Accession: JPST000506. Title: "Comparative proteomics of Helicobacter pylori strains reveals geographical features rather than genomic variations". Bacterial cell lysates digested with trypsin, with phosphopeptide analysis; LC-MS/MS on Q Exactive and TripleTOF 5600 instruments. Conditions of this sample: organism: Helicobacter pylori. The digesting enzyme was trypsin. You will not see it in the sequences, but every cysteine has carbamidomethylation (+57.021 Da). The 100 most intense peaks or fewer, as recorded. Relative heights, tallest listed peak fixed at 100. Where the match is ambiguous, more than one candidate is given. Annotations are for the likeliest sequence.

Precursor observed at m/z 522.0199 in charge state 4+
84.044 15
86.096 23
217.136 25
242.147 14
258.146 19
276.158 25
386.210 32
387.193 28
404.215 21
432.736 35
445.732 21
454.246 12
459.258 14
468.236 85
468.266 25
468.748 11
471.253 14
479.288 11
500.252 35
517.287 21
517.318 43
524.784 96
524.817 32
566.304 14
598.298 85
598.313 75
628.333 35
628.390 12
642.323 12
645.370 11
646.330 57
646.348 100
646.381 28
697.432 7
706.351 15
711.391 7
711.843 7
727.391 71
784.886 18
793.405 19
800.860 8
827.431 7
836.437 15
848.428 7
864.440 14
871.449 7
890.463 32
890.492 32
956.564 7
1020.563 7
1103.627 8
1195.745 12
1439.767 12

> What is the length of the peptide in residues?
Its length is 17 residues.

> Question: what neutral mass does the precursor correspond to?
Applying (m/z − 1.00728) × 4 yields 2084.050 Da.

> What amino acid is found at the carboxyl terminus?
Lysine [K].

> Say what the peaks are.
- 84.044: imm E-H2O
- 86.096: imm L/I
- 258.146: y2-H2O
- 276.158: y2
- 386.210: y3-H2O
- 387.193: y3-NH3
- 404.215: y3
- 445.732: y7^2
- 468.236: b8^2
- 500.252: b4
- 524.784: b9^2
- 598.298: b10^2
- 628.333: y5-H2O
- 646.348: y5
- 711.843: b12-NH3^2
- 784.886: b13^2
- 793.405: y6
- 836.437: a7
- 864.440: b7
- 890.463: y7

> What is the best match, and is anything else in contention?
DRVEVQHALM[+15.9949]PFELQEK [confident, 99%]

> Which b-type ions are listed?
b4, b7, b8, b9, b10 and b13.